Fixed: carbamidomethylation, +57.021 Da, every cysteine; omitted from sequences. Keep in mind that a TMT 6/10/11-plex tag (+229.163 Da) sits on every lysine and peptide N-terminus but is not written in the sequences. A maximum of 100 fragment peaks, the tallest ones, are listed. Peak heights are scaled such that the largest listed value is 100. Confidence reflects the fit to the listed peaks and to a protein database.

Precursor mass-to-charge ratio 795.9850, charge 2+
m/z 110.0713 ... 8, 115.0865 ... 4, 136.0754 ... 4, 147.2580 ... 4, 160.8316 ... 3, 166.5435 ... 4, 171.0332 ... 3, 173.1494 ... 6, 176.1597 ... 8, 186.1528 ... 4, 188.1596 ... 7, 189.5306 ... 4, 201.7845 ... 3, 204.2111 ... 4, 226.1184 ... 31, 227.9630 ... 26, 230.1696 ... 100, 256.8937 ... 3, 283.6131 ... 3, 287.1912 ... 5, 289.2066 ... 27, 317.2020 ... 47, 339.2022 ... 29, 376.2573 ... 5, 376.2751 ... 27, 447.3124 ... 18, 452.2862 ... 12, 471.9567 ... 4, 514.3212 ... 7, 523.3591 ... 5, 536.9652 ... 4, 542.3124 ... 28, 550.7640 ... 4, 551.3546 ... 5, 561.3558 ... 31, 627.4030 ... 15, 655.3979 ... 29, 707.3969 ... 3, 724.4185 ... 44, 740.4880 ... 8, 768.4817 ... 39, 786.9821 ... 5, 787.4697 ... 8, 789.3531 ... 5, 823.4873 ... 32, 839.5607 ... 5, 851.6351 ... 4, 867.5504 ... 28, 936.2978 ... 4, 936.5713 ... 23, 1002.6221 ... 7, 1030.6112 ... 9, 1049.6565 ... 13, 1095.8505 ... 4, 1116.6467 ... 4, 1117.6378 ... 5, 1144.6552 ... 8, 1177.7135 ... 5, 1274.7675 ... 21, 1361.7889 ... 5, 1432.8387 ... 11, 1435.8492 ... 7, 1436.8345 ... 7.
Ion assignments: 376.2751 y1 +K; 447.3124 y2 +A; 561.3558 y3 +N; 724.4185 y4 +Y; 823.4873 y5 +V; 936.5713 y6 +L; 1049.6565 y7 +L; 1177.7135 y8 +Q; 1274.7675 y9 +P; 317.2020 b1 +S; 542.3124 b3 +PQ; 655.3979 b4 +L; 768.4817 b5 +L; 867.5504 b6 +V; 1030.6112 b7 +Y; 1144.6552 b8 +N; 707.3969 y4-NH3; 289.2066 a1; 514.3212 a3; 627.4030 a4; 740.4880 a5; 839.5607 a6; 1002.6221 a7; 786.9821 prec-H2O++; 787.4697 prec-NH3++; 226.1184 internal PQ; 339.2022 internal PQL; 452.2862 internal PQLL; 551.3546 internal PQLLV; 136.0754 immonium Y; 230.1696 whole tag
ID: SPQLLVYNAK
Conf.: 0.99
Also possible: none
PTMs: only the fixed ones
Elemental formula: C68[13C]8H125N15[15N]2O19
Calculated monoisotopic mass: 1589.9547 Da
Intensity explained: 79%
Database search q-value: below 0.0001
Neutral mass: 1589.955 Da
Order not shown by the fragments: none

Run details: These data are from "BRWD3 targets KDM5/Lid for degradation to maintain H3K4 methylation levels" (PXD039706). The origin of the sample is Drosophila melanogaster. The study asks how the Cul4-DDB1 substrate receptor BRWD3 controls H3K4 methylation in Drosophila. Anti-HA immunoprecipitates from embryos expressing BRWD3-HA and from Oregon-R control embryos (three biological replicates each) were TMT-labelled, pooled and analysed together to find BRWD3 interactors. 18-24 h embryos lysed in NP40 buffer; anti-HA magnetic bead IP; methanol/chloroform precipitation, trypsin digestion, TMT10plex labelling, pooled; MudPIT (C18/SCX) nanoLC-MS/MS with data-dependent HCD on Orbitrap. Digestion enzyme: trypsin. Acquisition: HCD on Orbitrap Fusion.